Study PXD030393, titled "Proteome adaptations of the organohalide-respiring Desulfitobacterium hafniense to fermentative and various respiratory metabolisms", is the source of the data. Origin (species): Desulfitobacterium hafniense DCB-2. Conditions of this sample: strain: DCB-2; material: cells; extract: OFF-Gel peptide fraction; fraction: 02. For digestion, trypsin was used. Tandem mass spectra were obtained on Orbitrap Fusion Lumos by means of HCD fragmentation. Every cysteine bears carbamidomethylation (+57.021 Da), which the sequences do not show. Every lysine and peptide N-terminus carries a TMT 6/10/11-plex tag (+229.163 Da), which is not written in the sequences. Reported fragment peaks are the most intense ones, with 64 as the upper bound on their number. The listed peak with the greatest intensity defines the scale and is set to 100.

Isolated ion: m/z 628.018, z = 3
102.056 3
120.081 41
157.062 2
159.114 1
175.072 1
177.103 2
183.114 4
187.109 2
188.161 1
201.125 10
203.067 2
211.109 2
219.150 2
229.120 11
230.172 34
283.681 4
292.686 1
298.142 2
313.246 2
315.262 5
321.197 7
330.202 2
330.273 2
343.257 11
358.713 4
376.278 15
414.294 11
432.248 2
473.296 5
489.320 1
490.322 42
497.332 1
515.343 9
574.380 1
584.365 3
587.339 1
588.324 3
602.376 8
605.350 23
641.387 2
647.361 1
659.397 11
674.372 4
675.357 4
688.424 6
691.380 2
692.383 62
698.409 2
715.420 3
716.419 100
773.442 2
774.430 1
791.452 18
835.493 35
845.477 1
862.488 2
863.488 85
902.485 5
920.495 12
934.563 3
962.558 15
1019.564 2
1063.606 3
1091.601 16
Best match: IATSGGFVEVSDNK
Reliability: near certain
Not ruled out: none
Calculated mass: 1881.0249 Da; Cleavages seen: 13 of 13; Organism: Desulfitobacterium hafniense; Observed mass: 1881.032 Da; Stretches of unproven order: none
Marked peaks:
E immonium 102.06
F immonium 120.08
internal-VS-CO 159.11
internal-SD-CO 175.07
internal-VS 187.11
internal-VE-CO 201.13
internal-SD 203.07
internal-VE-H2O 211.11
internal-VE 229.12
whole tag 230.17
a1 315.26
b1 343.26
y1 376.28
b2 414.29
y2-NH3 473.30
y2 490.32
b3-H2O 497.33
b3 515.34
a4 574.38
b4-H2O 584.37
y3-H2O 587.34
y3-NH3 588.32
b4 602.38
y3 605.35
b5-H2O 641.39
b5 659.40
y4-H2O 674.37
y4-NH3 675.36
a6 688.42
y4 692.38
b6-H2O 698.41
b6 716.42
y5-H2O 773.44
y5-NH3 774.43
y5 791.45
a7 835.49
b7-H2O 845.48
b7 863.49
y6-H2O 902.49
y6 920.50
a8 934.56
b8 962.56
y7 1019.56
a9 1063.61
b9 1091.60